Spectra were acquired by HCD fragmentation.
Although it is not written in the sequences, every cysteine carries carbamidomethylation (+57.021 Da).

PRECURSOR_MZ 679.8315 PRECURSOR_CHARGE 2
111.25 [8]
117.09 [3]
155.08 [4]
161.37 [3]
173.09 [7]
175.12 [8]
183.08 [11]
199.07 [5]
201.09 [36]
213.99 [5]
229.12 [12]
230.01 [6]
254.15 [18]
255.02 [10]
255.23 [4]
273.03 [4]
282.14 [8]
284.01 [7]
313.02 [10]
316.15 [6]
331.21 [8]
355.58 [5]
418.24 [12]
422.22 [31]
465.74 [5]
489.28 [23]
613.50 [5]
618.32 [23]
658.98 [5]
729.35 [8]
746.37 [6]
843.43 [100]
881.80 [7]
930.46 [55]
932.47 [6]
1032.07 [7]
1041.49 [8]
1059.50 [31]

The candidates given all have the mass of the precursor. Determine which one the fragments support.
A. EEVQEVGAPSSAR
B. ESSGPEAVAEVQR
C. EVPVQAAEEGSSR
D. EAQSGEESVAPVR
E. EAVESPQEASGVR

(E)

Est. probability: 0.99
Annotation:
- 843.43: y8
- 930.46: y9
- 201.09: b2
- 1059.50: y10
- 422.22: y8^2
- 489.28: y5
- 618.32: y6
- 229.12: int VE
- 418.24: y4
- 183.08: b2-H2O
- 1041.49: y10-H2O
- 729.35: y7-NH3
- 175.12: y1
- 331.21: y3
- 282.14: b3-H2O
- 173.09: a2
- 316.15: int VES
- 746.37: y7
- 465.74: y9^2